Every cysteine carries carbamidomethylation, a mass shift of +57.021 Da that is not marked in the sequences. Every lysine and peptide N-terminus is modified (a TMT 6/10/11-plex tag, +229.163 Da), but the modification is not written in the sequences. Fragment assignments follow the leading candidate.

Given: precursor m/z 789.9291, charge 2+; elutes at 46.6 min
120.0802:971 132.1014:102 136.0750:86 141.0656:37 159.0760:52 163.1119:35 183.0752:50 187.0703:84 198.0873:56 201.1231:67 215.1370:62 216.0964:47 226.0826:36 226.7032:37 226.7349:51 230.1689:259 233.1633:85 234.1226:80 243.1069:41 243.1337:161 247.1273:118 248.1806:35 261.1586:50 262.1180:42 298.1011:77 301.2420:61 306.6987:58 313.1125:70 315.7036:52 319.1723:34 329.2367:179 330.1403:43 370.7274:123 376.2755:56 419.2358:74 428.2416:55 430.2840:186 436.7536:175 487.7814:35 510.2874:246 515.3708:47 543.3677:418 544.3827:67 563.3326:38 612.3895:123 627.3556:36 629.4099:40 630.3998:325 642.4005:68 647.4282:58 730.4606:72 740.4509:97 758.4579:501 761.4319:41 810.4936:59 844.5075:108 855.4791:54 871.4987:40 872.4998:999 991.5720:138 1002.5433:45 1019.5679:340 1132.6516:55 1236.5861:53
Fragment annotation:
132.1014	y1
247.1273	y2
329.2367	b1
430.2840	b2
543.3677	b3
630.3998	b4
758.4579	b5
872.4998	b6
1019.5679	b7
1132.6516	b8
612.3895	b4-H2O
740.4509	b5-H2O
855.4791	b6-NH3
1002.5433	b7-NH3
301.2420	a1
515.3708	a3
730.4606	a5
844.5075	a6
991.5720	a7
159.0760	internal AD-CO
187.0703	internal AD
198.0873	internal SQ-H2O
201.1231	internal LS
215.1370	internal TL
216.0964	internal SQ
233.1633	internal FL-CO
234.1226	internal NF-CO
243.1069	internal QN
243.1337	internal LE
261.1586	internal FL
262.1180	internal NF
330.1403	internal SQN
120.0802	immonium F
230.1689	intact tag
Top hit: VTLSQNFLEADI (99%)
Formula: C68[13C]4H116N15[15N]O23; Calculated mass: 1577.8504 Da; Explained intensity: 76%; Bonds covered: 10 of 11; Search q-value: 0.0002; Residues whose order the peaks leave open: E9-A10

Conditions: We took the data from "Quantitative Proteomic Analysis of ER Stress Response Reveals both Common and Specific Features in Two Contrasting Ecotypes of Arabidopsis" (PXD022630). Sample source (organism): Arabidopsis thaliana. The study compares the proteome response to endoplasmic reticulum stress, induced by tunicamycin, in seedlings of two Arabidopsis ecotypes (Col and Ler) differing in stress sensitivity, with a bzip28 bzip60 double mutant in the Col background as a further control. Untreated and treated seedlings were analysed in three biological replicates using TMT isobaric labelling, so each run holds a mix of conditions. Sample conditions: material: whole seedlings. Peptides were produced with trypsin as the protease. Fragmentation: HCD; instrument: Q Exactive.